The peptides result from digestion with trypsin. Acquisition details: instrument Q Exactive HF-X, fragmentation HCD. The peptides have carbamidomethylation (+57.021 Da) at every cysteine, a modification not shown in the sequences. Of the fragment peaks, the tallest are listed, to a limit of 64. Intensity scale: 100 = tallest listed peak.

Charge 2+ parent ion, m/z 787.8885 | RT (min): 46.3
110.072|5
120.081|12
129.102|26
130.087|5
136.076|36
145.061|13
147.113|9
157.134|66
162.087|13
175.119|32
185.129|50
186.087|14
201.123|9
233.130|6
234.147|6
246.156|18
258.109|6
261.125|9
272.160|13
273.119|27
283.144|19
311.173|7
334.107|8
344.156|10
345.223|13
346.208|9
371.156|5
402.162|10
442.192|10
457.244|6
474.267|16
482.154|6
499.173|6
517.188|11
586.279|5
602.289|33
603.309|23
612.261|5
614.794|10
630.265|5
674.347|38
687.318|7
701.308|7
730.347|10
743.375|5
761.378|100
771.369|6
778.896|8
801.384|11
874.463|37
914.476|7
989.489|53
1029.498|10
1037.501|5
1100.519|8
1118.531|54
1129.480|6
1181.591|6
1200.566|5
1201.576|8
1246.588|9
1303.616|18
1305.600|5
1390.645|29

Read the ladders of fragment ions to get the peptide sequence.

The uncharged mass of the precursor at m/z 787.8885 (2+) is 1573.762 Da.

y series, read from the C-terminus, starting from water plus a proton (19.018):
y1 175.119: +156.101 = R
y2 246.156: +71.037 = A
y3 345.223: +99.067 = V
y4 474.267: +129.044 = E
y5 603.309: +129.042 = E
y6 674.347: +71.038 = A
y7 761.378: +87.031 = S
y8 874.463: +113.085 = L/I
y9 989.489: +115.026 = D
y10 1118.531: +129.042 = E
y11 1246.588: +128.057 = Q
y12 1303.616: +57.028 = G
y13 1390.645: +87.029 = S
Taking the last y ion from MH+ leaves 184.12 = a gap, perhaps A + L/I

b ladder from the N-terminus, baseline proton = 1.007:
b2 185.129: +184.122 = a gap, perhaps A + L/I
b3 272.160: +87.031 = S
b5 457.244: +185.084 = a gap, perhaps A + N, or G + Q
b6 586.279: +129.035 = E
b7 701.308: +115.029 = D

Combined: <184.122>SGQEDLSAEEVAR. These steps give only the mass of each gap. L stands for leucine or isoleucine, which have the same mass.

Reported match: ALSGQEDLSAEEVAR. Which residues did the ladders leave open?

184.122: AL, 184.121 by calculation
Calculated mass 1573.758 Da; observed 1573.762 Da.

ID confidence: 99%
Ions assigned:
- y1, 175.119
- y2, 246.156
- y3, 345.223
- y4, 474.267
- y5, 603.309
- y6, 674.347
- y7, 761.378
- y8, 874.463
- y9, 989.489
- y10, 1118.531
- y11, 1246.588
- y12, 1303.616
- y13, 1390.645
- b2, 185.129
- b3, 272.160
- b5, 457.244
- b6, 586.279
- b7, 701.308
- y7-H2O, 743.375
- y10-H2O, 1100.519
- y11-H2O^2+, 614.794
- y13-NH3^2+, 687.318
- b4-H2O, 311.173
- a2, 157.134
- internal SG, 145.061
- internal GQ, 186.087
- internal LS, 201.123
- internal QE, 258.109
- internal SGQ, 273.119
- internal SGQE, 402.162